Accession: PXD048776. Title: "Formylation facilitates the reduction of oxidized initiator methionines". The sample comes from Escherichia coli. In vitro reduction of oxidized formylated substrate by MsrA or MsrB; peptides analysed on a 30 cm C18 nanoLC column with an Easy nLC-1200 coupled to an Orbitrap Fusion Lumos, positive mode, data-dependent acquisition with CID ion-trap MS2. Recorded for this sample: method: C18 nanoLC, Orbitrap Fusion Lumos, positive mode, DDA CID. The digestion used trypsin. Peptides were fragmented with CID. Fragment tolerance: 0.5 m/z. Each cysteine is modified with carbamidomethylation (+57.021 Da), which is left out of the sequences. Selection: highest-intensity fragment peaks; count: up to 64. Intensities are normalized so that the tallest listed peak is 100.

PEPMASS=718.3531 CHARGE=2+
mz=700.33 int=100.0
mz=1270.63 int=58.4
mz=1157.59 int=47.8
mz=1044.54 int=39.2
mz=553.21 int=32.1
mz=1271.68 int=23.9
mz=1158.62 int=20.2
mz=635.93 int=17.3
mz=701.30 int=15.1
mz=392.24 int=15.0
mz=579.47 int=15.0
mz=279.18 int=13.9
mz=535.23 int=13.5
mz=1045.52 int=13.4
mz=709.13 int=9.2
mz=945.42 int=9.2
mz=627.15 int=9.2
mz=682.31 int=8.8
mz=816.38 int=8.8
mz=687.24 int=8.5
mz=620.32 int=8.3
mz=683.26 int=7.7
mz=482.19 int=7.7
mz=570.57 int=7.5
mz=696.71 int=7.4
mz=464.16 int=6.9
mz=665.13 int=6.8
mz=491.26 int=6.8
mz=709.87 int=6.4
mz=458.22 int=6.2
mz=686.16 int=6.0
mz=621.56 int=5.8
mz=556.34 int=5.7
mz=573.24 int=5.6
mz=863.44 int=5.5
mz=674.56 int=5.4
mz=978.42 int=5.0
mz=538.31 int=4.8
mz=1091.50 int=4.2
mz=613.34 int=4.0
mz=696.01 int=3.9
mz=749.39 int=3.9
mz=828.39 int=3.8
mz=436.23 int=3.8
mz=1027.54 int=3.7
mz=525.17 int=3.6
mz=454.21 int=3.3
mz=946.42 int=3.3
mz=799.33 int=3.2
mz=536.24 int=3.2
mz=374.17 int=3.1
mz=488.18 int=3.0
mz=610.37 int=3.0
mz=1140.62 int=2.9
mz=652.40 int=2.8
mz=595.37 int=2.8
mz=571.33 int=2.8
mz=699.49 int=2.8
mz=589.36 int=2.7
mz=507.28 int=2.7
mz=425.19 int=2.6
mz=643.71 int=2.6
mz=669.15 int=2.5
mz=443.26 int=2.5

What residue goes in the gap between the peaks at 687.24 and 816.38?
They sit 129.14 apart, and that matches glutamate (E) (residue mass 129.04).

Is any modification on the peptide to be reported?
Reportable modification: yes; oxidation on M12.

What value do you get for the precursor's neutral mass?
Applying (m/z − 1.00728) × 2 yields 1434.692 Da.

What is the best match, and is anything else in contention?
SEKIDNEEVLIM[Oxidation] [firm, 99%]

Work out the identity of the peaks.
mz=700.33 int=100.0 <unknown>
mz=1270.63 int=58.4 <b11>
mz=1157.59 int=47.8 <b10>
mz=1044.54 int=39.2 <b9>
mz=553.21 int=32.1 <unknown>
mz=1271.68 int=23.9 <b11 isotope>
mz=1158.62 int=20.2 <b10 isotope>
mz=635.93 int=17.3 <b11^2+>
mz=701.30 int=15.1 <unknown>
mz=392.24 int=15.0 <y3>
mz=579.47 int=15.0 <b10^2+>
mz=279.18 int=13.9 <y2>
mz=535.23 int=13.5 <unknown>
mz=1045.52 int=13.4 <b9 isotope>
mz=709.13 int=9.2 <prec-18^2+>
mz=945.42 int=9.2 <b8>
mz=627.15 int=9.2 <unknown>
mz=682.31 int=8.8 <unknown>
mz=816.38 int=8.8 <b7>
mz=687.24 int=8.5 <b6>
mz=620.32 int=8.3 <y5>
mz=683.26 int=7.7 <unknown>
mz=482.19 int=7.7 <unknown>
mz=570.57 int=7.5 <unknown>
mz=696.71 int=7.4 <unknown>
mz=464.16 int=6.9 <unknown>
mz=665.13 int=6.8 <unknown>
mz=491.26 int=6.8 <y4>
mz=709.87 int=6.4 <unknown>
mz=458.22 int=6.2 <b4>
mz=686.16 int=6.0 <unknown>
mz=621.56 int=5.8 <unknown>
mz=556.34 int=5.7 <b5-17>
mz=573.24 int=5.6 <b5>
mz=863.44 int=5.5 <y7>
mz=674.56 int=5.4 <unknown>
mz=978.42 int=5.0 <y8>
mz=538.31 int=4.8 <unknown>
mz=1091.50 int=4.2 <y9>
mz=613.34 int=4.0 <unknown>
mz=696.01 int=3.9 <unknown>
mz=749.39 int=3.9 <y6>
mz=828.39 int=3.8 <unknown>
mz=436.23 int=3.8 <unknown>
mz=1027.54 int=3.7 <b9-17>
mz=525.17 int=3.6 <unknown>
mz=454.21 int=3.3 <unknown>
mz=946.42 int=3.3 <b8 isotope>
mz=799.33 int=3.2 <b7-17>
mz=536.24 int=3.2 <unknown>
mz=374.17 int=3.1 <y3-18>
mz=488.18 int=3.0 <unknown>
mz=610.37 int=3.0 <y10^2+>
mz=1140.62 int=2.9 <b10-17>
mz=652.40 int=2.8 <unknown>
mz=595.37 int=2.8 <unknown>
mz=571.33 int=2.8 <unknown>
mz=699.49 int=2.8 <unknown>
mz=589.36 int=2.7 <unknown>
mz=507.28 int=2.7 <unknown>
mz=425.19 int=2.6 <unknown>
mz=643.71 int=2.6 <unknown>
mz=669.15 int=2.5 <unknown>
mz=443.26 int=2.5 <unknown>